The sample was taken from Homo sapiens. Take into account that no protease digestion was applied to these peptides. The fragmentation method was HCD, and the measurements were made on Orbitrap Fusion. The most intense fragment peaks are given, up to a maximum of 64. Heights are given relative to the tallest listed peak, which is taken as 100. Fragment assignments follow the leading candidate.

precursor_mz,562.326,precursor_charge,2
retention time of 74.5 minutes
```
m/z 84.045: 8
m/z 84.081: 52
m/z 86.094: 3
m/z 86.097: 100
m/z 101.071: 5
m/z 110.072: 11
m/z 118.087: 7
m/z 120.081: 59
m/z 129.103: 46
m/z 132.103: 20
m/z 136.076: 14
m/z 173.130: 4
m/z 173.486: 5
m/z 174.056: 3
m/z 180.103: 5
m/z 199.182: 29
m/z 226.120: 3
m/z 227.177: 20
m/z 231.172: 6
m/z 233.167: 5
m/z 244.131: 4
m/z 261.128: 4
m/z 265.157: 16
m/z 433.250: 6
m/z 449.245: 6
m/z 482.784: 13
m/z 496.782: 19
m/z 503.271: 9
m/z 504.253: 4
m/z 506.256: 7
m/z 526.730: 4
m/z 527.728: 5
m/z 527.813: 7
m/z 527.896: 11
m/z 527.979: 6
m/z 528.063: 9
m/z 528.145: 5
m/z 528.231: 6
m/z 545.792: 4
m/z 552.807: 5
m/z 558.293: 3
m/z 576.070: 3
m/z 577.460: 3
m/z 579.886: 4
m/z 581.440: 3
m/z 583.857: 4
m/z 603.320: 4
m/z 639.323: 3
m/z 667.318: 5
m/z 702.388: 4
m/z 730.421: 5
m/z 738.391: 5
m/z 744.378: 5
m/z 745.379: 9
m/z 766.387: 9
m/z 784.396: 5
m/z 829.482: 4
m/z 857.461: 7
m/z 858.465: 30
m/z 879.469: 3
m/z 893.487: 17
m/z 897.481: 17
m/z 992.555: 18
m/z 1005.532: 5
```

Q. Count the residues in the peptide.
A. Residues: 9.

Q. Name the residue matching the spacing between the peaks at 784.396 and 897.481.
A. Peak-to-peak difference 113.085; matches leucine or isoleucine (L/I), residue mass 113.084.

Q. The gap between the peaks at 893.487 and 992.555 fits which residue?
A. Observed 99.068, residue mass 99.068, matched to valine (V).

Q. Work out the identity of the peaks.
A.
  132.10 y1+ +L
  231.17 y2+ +V
  784.40 y6+
  897.48 y7+ +L
  449.25 y7++
  227.18 b2+ +LL
  730.42 b6+
  893.49 b7+ +Y
  992.56 b8+ +V
  496.78 b8++
  766.39 y6-H2O+
  879.47 y7-H2O+
  829.48 b7-CH4SO+
  199.18 a2+
  504.25 int. LM(ox)KD
  84.08 imm K-NH3
  86.10 imm L/I
  136.08 imm Y

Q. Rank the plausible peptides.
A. LLLM(ox)KDYVL [high, 99%]

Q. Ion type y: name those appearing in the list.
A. y1, y2, y6 and y7.

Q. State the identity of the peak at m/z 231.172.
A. For m/z 231.172, the assignment is y2+: the last 2 residues (VL), charge 1+.

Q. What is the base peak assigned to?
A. m/z 86.097 represents imm L/I, namely the immonium ion of leucine or isoleucine.